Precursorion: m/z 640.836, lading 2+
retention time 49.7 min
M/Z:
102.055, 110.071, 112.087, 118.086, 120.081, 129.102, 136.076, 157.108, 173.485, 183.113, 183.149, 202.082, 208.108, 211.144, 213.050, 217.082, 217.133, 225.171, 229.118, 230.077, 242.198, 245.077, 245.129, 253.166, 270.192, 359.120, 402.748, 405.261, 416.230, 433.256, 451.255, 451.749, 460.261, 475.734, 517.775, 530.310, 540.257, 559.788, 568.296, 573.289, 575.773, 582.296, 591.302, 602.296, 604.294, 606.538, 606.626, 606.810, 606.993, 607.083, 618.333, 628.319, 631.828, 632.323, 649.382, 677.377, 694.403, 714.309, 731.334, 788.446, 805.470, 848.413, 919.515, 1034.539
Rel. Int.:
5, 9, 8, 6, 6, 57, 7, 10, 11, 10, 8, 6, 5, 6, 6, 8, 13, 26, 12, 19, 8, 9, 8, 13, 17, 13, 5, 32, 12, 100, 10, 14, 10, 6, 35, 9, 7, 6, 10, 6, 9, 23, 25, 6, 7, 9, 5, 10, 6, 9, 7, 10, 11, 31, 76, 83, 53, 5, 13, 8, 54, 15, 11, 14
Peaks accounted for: [(118.086, "y1"), (604.294, "y5"), (848.413, "y7"), (270.192, "b2"), (433.256, "b3"), (530.310, "b4"), (677.377, "b5"), (805.470, "b6"), (919.515, "b7"), (460.261, "b7^2"), (1034.539, "b8"), (517.775, "b8^2"), (582.296, "b9^2"), (229.118, "y2-H2O"), (253.166, "b2-NH3"), (416.230, "b3-NH3"), (788.446, "b6-NH3"), (451.255, "b7-H2O^2"), (451.749, "b7-NH3^2"), (573.289, "b9-H2O^2"), (242.198, "a2"), (405.261, "a3"), (649.382, "a5"), (631.828, "precursor-H2O^2"), (632.323, "precursor-NH3^2"), (202.082, "ND-CO internal"), (217.082, "DE-CO internal"), (217.133, "PF-CO internal"), (230.077, "ND internal"), (245.077, "DE internal"), (245.129, "PF internal"), (359.120, "NDE internal"), (602.296, "PFKND internal"), (731.334, "PFKNDE internal"), (102.055, "imm. E"), (112.087, "imm. R-NH3"), (120.081, "imm. F"), (136.076, "imm. Y")]
Top candidate: RLYPFKNDEV (99%)
Modified residues: none; Chemical formula: C59H89N15O17; Backbone bonds with an ion: 8 of 9; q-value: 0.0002; Protein: Smad nuclear-interacting protein 1 (SNIP1, Q8TAD8); Location: 260-269; Precursor neutral mass: 1279.657 Da; Order taken from the database: R1-L2

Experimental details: The sample material stems from Homo sapiens. Experimental condition: run type: fraction series; strain: SK-N-MC expressing HLA-A*02:01; material: cells; health: Ewing sarcoma; treatment: interferon gamma; dose: 100 IU/mL; time: 24 h; extract: HLA class I peptides (bb7.2 immunoprecipitation); fraction: 9. Undigested sample; no protease applied. The mass spectrometer used was Orbitrap Fusion, with HCD as the fragmentation method.